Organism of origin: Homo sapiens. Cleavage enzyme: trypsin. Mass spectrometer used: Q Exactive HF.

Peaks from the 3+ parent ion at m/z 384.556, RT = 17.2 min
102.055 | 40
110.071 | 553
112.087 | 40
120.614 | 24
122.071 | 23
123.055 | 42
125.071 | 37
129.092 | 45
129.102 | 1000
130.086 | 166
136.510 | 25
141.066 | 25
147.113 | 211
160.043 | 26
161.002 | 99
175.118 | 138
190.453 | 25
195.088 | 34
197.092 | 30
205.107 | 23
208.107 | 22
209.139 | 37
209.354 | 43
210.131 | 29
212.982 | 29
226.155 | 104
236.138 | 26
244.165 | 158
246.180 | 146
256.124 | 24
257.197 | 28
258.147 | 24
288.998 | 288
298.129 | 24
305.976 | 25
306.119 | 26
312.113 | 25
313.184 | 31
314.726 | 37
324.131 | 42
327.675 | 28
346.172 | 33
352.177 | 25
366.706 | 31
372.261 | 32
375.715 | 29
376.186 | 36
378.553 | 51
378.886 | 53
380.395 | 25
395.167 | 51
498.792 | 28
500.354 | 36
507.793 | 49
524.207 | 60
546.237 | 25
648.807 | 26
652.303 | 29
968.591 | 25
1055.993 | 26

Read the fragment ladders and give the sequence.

Converting the precursor at m/z 384.556 (3+) to neutral mass gives 1150.646 Da.

Starting from water plus a proton (19.018), the y series reads from the C-terminus:
y1 147.113: +128.095 = K
y2 244.165: +97.052 = P
y3 372.261: +128.096 = K
y4 500.354: +128.093 = K
Spacing between the final y ion and MH+: 651.30 = a gap (residues unknown)

b series, N-terminal end first, starting from the mass of a proton (1.007):
b2 195.088: +194.081 = maybe G + H; order not shown
b3 324.131: +129.043 = E
b4 395.167: +71.036 = A
b5 524.207: +129.040 = E
b6 652.303: +128.096 = K

So far the sequence reads [194.081]EAEKKKPK, with masses in place of the unread parts.

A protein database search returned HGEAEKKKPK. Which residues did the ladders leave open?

Gap 194.081 -> HG (194.080)
The whole peptide comes to 1150.646 Da, against 1150.646 measured.

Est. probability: 0.99
Fragment annotation: {"E immonium": 102.055, "H immonium": 110.071, "y1-H2O": 129.102, "y1-NH3": 130.086, "y1": 147.113, "b2": 195.088, "y2-H2O": 226.155, "y2": 244.165, "b3-H2O": 306.119, "y5^2+": 314.726, "b3": 324.131, "y3": 372.261, "p-H2O^3+": 378.553, "p-NH3^3+": 378.886, "b4": 395.167, "y9-H2O^2+": 498.792, "y4": 500.354, "y9^2+": 507.793, "b5": 524.207, "b6": 652.303}